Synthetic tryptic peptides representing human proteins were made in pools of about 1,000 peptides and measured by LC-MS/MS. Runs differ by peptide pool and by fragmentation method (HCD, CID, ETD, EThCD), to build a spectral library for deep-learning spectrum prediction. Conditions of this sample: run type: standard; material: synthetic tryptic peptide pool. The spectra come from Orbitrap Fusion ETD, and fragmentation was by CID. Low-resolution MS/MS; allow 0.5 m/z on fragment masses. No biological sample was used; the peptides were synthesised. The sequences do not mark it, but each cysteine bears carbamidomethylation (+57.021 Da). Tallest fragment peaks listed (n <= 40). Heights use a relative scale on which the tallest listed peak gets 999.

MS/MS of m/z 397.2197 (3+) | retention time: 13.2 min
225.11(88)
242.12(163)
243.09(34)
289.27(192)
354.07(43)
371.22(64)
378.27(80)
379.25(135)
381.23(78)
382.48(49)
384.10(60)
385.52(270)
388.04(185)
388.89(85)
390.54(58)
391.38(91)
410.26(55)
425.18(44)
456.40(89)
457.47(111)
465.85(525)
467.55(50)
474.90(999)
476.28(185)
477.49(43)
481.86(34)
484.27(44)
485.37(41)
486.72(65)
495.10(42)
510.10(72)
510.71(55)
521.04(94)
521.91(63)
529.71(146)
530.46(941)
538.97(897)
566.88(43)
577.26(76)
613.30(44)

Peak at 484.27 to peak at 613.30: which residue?
It works out to 129.03, which fits glutamate (E) (residue mass 129.04).

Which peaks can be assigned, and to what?
y4 476.28, y5 577.26, y5²⁺ 289.27, y7²⁺ 410.26, y8²⁺ 474.90, y9²⁺ 538.97, b2 242.12, b4 484.27, b5 613.30, y8-H2O²⁺ 465.85, y9-H2O²⁺ 529.71, b2-NH3 225.11, p-H2O³⁺ 391.38

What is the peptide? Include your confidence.
IQELETSNKK
Estimated confidence: very high, 99%